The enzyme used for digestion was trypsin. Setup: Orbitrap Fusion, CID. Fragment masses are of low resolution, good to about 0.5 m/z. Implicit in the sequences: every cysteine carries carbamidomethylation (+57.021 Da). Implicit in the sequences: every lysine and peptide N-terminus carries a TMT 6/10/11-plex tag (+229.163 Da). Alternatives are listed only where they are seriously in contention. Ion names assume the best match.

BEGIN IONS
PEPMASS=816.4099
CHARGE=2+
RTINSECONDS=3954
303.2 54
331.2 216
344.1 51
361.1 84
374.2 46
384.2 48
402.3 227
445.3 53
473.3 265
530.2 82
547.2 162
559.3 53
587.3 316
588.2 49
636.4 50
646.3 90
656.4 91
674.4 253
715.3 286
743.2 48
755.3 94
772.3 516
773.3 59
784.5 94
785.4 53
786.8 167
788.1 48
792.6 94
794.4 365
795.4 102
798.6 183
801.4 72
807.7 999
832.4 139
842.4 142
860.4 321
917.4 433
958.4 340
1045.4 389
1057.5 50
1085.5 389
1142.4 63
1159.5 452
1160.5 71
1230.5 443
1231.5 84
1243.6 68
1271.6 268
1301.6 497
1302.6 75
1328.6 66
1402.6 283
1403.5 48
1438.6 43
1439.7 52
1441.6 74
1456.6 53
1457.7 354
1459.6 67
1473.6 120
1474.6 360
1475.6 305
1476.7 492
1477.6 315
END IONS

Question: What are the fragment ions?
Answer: 303.2 (a1), 331.2 (b1), 344.1 (y3-NH3), 361.1 (y3), 374.2 (a2), 384.2 (b2-H2O), 402.3 (b2), 445.3 (a3), 473.3 (b3), 530.2 (y4-NH3), 547.2 (y4), 559.3 (a4), 587.3 (b4), 588.2 (b4 isotope), 646.3 (a5), 656.4 (b5-H2O), 674.4 (b5), 715.3 (y6), 755.3 (y7-NH3), 772.3 (y7), 773.3 (y7 isotope), 807.7 (prec-H2O++), 832.4 (a6), 842.4 (b6-H2O), 860.4 (b6), 917.4 (b7), 958.4 (y8), 1045.4 (y9), 1057.5 (a9), 1085.5 (b9), 1142.4 (y10-NH3), 1159.5 (y10), 1160.5 (y10 isotope), 1230.5 (y11), 1231.5 (y11 isotope), 1243.6 (a10), 1271.6 (b10), 1301.6 (y12), 1302.6 (y12 isotope), 1328.6 (b11), 1439.7 (b12-H2O), 1457.7 (b12)

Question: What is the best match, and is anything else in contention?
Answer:
1. TAANSWGPAWGER	99%

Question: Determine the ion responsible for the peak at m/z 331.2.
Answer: The ion b1 gives the peak at m/z 331.2; it corresponds to the first residue (T), charge 1+.

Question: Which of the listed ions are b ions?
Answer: b1, b2, b3, b4, b5, b6, b7, b9, b10, b11 and b12.